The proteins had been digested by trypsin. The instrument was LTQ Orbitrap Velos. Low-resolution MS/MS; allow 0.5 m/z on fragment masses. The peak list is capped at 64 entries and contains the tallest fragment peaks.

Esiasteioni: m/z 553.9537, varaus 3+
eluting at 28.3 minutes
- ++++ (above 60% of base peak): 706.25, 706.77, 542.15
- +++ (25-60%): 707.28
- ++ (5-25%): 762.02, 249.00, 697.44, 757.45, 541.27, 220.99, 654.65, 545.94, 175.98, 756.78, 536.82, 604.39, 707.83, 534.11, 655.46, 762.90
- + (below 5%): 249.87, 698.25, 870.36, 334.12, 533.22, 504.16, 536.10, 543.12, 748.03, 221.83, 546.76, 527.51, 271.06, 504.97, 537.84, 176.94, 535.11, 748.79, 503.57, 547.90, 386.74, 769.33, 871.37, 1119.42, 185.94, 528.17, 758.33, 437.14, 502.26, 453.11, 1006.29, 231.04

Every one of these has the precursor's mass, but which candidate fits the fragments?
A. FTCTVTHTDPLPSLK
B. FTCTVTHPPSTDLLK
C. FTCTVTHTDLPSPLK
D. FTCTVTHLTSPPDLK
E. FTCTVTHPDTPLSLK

Pick C, FTCTVTHTDLPSPLK. Matches (b and y ions) = 12 for A, 11 for B, 15 for C, 11 for D and 11 for E.

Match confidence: 99%
Interpreted peaks:
m/z 220.99: a2
m/z 249.00: b2
m/z 334.12: b3-18
m/z 534.11: b5-18
m/z 535.11: b5-18+i
m/z 541.27: y5
m/z 545.94: y10-18(2+)
m/z 604.39: y11(2+)
m/z 654.65: y12(2+)
m/z 697.44: y13-18(2+)
m/z 706.25: y13(2+)
m/z 756.78: y14(2+)
m/z 757.45: b14(2+)
m/z 870.36: y8
m/z 871.37: y8+i